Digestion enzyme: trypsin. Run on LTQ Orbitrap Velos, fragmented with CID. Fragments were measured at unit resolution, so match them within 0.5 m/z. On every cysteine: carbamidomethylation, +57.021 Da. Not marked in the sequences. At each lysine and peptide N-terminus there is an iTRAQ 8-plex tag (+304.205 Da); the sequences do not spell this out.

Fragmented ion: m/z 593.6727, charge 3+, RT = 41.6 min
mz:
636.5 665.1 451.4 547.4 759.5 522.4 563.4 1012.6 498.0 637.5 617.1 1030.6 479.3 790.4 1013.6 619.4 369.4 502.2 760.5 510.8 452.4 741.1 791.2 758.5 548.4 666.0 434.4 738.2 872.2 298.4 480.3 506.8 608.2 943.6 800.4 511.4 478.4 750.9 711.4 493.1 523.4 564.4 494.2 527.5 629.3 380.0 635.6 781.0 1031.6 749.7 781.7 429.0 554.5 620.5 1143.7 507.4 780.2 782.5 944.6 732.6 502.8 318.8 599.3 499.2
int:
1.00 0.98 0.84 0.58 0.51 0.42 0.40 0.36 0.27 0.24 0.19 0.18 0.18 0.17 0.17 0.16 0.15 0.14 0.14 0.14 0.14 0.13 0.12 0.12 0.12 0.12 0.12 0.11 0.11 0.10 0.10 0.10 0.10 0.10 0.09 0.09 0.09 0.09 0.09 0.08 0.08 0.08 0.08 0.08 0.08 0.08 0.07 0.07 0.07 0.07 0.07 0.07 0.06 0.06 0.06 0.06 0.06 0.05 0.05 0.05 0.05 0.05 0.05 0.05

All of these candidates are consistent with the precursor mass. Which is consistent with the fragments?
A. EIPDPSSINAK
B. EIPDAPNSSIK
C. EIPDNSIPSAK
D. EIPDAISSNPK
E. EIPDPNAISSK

A = EIPDPSSINAK.

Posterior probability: 99%
Fragment ions: 451.4 y1 | 522.4 y2 | 636.5 y3 | 318.8 y3^2 | 749.7 y4 | 510.8 y7^2 | 617.1 y9^2 | 434.4 b1 | 547.4 b2 | 759.5 b4 | 429.0 b5^2 | 943.6 b6 | 1030.6 b7 | 1143.7 b8 | 629.3 b9^2 | 665.1 b10^2 | 619.4 y3-17 | 732.6 y4-17 | 1012.6 b7-18 | 506.8 b7-18^2 | 563.4 b8-18^2 | 452.4 y1 isotope | 523.4 y2 isotope | 548.4 b2 isotope | 637.5 y3 isotope | 760.5 b4 isotope | 944.6 b6 isotope | 1013.6 b7-18 isotope | 1031.6 b7 isotope